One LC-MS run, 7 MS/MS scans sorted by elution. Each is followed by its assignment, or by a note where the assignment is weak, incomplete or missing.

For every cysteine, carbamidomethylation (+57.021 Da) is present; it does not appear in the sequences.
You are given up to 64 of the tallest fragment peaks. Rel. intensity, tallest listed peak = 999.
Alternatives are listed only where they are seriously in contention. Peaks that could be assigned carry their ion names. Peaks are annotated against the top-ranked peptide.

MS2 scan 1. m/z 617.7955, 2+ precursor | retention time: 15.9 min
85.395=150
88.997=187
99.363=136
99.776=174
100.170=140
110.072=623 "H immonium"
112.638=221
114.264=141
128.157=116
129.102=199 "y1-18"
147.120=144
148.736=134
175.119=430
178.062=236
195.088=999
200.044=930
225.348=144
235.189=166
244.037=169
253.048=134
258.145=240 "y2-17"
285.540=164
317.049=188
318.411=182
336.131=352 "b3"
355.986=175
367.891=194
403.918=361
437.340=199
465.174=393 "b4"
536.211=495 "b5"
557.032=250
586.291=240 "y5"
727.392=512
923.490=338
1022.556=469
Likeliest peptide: [-17.0265]-QSHEALSSHQK
Est. probability: 65%

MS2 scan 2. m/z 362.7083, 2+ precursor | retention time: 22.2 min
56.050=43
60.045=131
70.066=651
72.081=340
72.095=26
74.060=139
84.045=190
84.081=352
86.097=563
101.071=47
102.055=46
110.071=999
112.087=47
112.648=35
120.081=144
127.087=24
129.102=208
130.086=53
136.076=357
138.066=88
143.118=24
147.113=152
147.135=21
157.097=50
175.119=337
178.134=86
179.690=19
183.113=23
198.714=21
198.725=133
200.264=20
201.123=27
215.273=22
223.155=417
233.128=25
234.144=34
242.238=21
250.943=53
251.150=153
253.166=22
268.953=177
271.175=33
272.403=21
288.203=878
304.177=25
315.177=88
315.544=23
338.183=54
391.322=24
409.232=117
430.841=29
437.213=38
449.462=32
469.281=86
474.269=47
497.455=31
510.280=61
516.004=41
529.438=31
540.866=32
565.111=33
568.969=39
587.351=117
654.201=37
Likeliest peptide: none found

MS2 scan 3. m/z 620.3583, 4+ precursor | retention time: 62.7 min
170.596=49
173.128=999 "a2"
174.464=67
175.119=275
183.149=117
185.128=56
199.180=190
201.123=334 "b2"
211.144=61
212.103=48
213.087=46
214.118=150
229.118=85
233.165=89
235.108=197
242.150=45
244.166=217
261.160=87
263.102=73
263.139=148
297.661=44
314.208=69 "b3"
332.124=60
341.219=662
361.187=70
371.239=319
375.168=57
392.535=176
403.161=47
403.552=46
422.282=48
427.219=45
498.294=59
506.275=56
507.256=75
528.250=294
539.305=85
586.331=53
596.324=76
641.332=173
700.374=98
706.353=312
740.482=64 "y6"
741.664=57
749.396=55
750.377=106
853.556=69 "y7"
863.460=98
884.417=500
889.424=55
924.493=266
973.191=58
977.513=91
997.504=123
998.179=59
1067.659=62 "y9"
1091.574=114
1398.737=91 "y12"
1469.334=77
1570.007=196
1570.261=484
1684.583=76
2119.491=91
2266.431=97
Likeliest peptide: SILIKPLTDVTDDDVILRNPIK
Est. probability: 75%

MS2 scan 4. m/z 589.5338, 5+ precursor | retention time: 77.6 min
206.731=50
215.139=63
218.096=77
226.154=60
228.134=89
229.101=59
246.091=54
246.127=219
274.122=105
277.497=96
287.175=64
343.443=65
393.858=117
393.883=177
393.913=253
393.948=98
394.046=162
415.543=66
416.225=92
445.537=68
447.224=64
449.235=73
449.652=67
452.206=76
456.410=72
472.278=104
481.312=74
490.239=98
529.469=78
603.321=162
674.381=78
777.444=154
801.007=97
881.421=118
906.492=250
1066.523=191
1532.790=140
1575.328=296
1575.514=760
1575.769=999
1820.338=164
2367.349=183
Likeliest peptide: none found

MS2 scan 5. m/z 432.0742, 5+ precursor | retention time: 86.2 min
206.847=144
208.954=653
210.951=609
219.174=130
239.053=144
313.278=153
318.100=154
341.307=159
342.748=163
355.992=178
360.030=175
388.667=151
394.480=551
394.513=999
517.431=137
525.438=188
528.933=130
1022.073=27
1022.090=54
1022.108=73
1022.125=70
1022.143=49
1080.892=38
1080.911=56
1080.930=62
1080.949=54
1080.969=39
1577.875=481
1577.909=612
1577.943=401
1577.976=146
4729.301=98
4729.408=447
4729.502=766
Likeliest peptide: unknown

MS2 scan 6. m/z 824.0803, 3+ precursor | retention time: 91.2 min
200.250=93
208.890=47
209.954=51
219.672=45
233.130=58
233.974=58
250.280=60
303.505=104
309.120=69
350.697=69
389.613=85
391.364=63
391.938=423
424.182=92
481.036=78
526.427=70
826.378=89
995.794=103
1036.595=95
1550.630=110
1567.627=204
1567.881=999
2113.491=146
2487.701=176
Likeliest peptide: no reliable match

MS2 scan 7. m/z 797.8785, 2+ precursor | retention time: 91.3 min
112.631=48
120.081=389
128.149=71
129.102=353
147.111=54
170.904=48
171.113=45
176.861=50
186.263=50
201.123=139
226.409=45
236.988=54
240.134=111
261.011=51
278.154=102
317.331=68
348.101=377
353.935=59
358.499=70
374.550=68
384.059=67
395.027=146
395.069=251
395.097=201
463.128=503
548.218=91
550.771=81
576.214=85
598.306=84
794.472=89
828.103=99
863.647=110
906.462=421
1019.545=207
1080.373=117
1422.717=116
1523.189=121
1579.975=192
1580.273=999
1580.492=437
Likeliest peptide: none found

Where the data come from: The biological material was derived from Schistosoma mansoni. Conditions of this sample: material: esophageal fragment; time: adult, 45 days after mouse infection. Protein digestion was performed with trypsin.